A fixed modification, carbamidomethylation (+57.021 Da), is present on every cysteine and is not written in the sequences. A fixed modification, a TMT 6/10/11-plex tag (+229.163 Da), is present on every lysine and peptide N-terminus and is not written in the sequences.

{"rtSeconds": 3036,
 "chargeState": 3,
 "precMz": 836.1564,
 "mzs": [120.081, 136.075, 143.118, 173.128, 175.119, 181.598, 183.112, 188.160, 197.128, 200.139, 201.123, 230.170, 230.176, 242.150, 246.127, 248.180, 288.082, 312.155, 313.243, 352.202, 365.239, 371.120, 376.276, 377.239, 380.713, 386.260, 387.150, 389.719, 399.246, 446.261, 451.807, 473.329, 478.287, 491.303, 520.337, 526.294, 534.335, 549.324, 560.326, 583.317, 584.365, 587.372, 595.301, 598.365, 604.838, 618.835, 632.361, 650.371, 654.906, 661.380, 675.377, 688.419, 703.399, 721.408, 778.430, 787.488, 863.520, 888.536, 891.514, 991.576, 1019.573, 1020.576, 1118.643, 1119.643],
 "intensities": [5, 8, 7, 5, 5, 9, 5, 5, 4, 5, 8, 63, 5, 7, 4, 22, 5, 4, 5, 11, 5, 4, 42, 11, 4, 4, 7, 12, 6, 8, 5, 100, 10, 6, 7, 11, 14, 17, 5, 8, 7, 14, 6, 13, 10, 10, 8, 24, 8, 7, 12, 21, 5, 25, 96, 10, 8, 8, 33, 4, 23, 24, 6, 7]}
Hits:
  GEYKDNALLAQLIQDK | 90%
Elemental formula: C104[13C]12H191N24[15N]3O33 | Precursor mass error: +2.5 ppm | Matched intensity: 19% | Bond coverage: 6 of 15 | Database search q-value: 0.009 | From protein: Syntaxin-binding protein 1 (Stxbp1, P61765) | Organism: Rattus norvegicus | Order taken from the database: G1-D5, L9-Q14
Labelled peaks:
Y immonium: 136.075
cleaved tag: 230.170
y1: 376.276
y2: 491.303
b5^2+: 526.294
b6^2+: 583.317
b7^2+: 618.835
b8^2+: 675.377
Likely co-fragmented peptide: FTATAGIQVVGDDLTVTNPK/3 at m/z 835.80, with y2 473.329, b2 478.287, b3 549.324, y3 587.372, b4 650.371, y4 688.419, b5 721.408, b6 778.430, y5 787.488, y6 888.536, b7 891.514, b8 1019.573, b9 1118.643

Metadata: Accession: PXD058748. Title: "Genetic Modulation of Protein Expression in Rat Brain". Material from Rattus norvegicus was analysed. Experimental condition: material: whole brain. Cleaved with trypsin. Which instrument and fragmentation? Orbitrap Fusion and HCD.